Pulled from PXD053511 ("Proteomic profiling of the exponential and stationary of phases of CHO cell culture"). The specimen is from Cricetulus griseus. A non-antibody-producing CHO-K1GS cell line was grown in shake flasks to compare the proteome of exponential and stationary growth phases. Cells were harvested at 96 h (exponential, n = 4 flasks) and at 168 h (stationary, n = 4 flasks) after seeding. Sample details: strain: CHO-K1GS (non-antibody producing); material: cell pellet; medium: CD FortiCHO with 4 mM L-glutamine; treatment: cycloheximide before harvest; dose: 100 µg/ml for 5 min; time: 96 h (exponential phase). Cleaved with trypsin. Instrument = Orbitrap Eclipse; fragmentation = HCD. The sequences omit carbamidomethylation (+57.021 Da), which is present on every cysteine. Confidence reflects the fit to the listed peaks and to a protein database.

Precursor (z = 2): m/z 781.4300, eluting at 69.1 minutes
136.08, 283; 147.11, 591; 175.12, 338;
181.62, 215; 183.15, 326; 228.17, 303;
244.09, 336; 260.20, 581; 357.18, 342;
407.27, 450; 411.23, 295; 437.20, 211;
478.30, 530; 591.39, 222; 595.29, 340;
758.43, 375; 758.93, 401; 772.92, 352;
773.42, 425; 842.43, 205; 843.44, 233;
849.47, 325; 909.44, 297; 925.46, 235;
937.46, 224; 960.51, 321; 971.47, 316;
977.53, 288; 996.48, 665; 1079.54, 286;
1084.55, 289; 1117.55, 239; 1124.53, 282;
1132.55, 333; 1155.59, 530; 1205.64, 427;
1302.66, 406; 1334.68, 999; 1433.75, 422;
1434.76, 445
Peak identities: 147.11: y1 +K; 260.20: y2 +L; 407.27: y3 +F; 478.30: y4 +A; 591.39: y5 +I; 849.47: y7 +EE; 977.53: y8 +Q; 1205.64: y10 +S(fo)L; 1334.68: y11 +E; 1433.75: y12 +V; 228.17: b2 +KV; 842.43: b7; 971.47: b8 +E; 1084.55: b9 +I; 1155.59: b10 +A; 1302.66: b11 +F; 960.51: y8-NH3; 772.92: precursor-NH3++; 357.18: S(fo)LQ internal; 773.42: precursor-NH3++ M+1; 1434.76: y12 M+1
Rank 1: KVES(fo)LQEEIAFLK - 90%
Mass error: +3.5 ppm
Source protein: Vimentin (VIM, P48670)
Location: 205-217
Protein's organism: Cricetulus griseus
Order not fixed by the main ion series: S4-L5